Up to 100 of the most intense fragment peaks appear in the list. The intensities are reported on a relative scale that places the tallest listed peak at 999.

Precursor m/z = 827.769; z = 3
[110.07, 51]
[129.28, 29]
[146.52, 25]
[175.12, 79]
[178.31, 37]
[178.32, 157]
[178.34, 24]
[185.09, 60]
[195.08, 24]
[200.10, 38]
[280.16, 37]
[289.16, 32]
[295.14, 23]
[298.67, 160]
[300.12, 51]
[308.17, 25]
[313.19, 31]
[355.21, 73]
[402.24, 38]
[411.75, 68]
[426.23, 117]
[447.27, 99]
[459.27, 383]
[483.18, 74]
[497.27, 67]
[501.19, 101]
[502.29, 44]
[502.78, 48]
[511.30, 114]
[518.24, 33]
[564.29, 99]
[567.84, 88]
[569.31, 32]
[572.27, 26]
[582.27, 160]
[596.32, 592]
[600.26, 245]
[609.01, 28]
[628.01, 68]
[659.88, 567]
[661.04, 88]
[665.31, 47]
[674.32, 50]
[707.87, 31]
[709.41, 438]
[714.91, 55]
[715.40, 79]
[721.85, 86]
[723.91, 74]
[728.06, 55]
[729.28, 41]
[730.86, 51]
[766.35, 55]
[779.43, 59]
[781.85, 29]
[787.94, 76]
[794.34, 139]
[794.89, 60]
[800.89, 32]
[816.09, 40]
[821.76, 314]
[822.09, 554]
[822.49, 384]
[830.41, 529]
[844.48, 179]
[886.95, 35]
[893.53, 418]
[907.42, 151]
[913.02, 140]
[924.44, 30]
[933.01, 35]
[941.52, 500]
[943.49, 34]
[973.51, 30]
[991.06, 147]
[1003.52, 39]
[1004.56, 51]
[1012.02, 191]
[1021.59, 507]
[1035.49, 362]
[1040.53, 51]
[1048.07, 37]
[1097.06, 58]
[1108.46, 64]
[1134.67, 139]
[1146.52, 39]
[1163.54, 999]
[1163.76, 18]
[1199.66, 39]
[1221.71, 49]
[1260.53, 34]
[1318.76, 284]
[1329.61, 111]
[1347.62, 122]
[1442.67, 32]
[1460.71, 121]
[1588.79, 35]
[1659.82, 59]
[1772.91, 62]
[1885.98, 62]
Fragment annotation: y1 +R at 175.12 | y2 +N at 289.16 | y3 +L at 402.24 | y4 +G at 459.27 | y5 +H at 596.32 | y5²⁺ at 298.67 | y6 +I at 709.41 | y6²⁺ at 355.21 | y7 +L at 822.49 | y7²⁺ at 411.75 | y8 +A at 893.53 | y8²⁺ at 447.27 | y9 +Q at 1021.59 | y9²⁺ at 511.30 | y10 +I at 1134.67 | y10²⁺ at 567.84 | y11 +S at 1221.71 | y12 +P at 1318.76 | y12²⁺ at 659.88 | y13²⁺ +Q at 723.91 | y14²⁺ +Q at 787.94 | y15²⁺ +L at 844.48 | y16²⁺ +H at 913.02 | y17²⁺ +G at 941.52 | y18²⁺ +V at 991.06 | y19²⁺ +N at 1048.07 | y20³⁺ +S at 728.06 | b3 +(pyro)-QST at 300.12 | b5 +SN at 501.19 | b6 +V at 600.26 | b8 +GH at 794.34 | b9 +L at 907.42 | b10 +Q at 1035.49 | b10²⁺ at 518.24 | b11 +Q at 1163.54 | b11²⁺ at 582.27 | b13 +PS at 1347.62 | b13²⁺ at 674.32 | b14 +I at 1460.71 | b14²⁺ at 730.86 | b15²⁺ +Q at 794.89 | b16 +A at 1659.82 | b16²⁺ at 830.41 | b17 +L at 1772.91 | b17²⁺ at 886.95 | b18 +I at 1885.98 | b18²⁺ at 943.49 | b19²⁺ +H at 1012.02 | b20²⁺ +G at 1040.53 | b21²⁺ +L at 1097.06 | y9-NH3 at 1004.56 | y9-NH3²⁺ at 502.78 | y13-H2O²⁺ at 714.91 | y13-NH3²⁺ at 715.40 | y14-NH3²⁺ at 779.43 | y17-NH3²⁺ at 933.01 | b5-H2O at 483.18 | b11-NH3 at 1146.52 | b13-H2O at 1329.61 | b13-H2O²⁺ at 665.31 | b14-H2O²⁺ at 721.85 | a6 at 572.27 | a8 at 766.35 | parent-H2O³⁺ at 821.76 | parent-NH3³⁺ at 822.09 | internal PS at 185.09 | internal QA at 200.10 | internal GHL at 308.17 | internal IQA at 313.19 | internal QPSI at 426.23 | internal PSIQA at 497.27 | imm(H) at 110.07
Top candidate: (pyro)-QSTSNVGHLQQPSIQALIHGLNR
Probability: 0.99
Alternatives: none
PTMs: cyclisation to pyroglutamate on the N-terminus; Backbone bonds with an ion: 20 of 22; Neutral mass: 2480.285 Da; Order not shown by the fragments: Q1-T3

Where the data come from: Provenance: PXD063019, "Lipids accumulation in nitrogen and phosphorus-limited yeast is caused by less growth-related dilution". Species in the dataset: Yarrowia lipolytica and Rhodotorula toruloides. Enzymatic digestion was performed using trypsin. Fragment ions were generated by HCD.